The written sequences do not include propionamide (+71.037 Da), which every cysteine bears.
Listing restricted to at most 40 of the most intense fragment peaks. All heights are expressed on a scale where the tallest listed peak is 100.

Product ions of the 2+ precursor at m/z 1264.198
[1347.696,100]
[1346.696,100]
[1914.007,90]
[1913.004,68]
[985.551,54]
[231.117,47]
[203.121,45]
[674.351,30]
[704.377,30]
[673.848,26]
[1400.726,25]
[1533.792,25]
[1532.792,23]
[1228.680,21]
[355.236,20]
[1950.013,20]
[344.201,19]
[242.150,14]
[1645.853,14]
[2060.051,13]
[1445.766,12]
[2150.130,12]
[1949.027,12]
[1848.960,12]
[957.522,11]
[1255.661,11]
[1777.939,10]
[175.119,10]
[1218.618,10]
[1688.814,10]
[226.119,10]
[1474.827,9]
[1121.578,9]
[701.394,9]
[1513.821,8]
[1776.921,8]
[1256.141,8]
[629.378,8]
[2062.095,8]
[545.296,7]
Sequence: QLLLFPNSTIGDSGVPALPSLTMR
Probability correct: 0.90
Mods: none; Formula: C113H187N29O34S; Theoretical neutral mass: 2526.3516 Da; Backbone bonds with an ion: 10 of 23; Source protein: RAF proto-oncogene serine/threonine-protein kinase (RAF1, P04049); Position in protein: 192-215; Protein's organism: Homo sapiens; Neutral mass: 2526.381 Da; Order not shown by the fragments: Q1-L2, P6-T9, G11-D12, S13-V15, P16-L18, P19-M23
Interpreted peaks:
| m/z | ion |
|---|---|
| 175.119 | y1 |
| 704.377 | y6 |
| 985.551 | y9 |
| 1228.680 | y12 |
| 1400.726 | y14 |
| 1513.821 | y15 |
| 1913.004 | y19 |
| 2060.051 | y20 |
| 242.150 | b2 |
| 355.236 | b3 |
| 1255.661 | precursor-NH3 2+ |
| 1914.007 | y19 M+1 |

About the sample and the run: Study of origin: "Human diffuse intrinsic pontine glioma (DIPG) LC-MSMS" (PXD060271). The origin of the sample is Homo sapiens. Proteins were cut into peptides with trypsin. For these measurements the instrument was Q Exactive HF and fragmentation was done by HCD.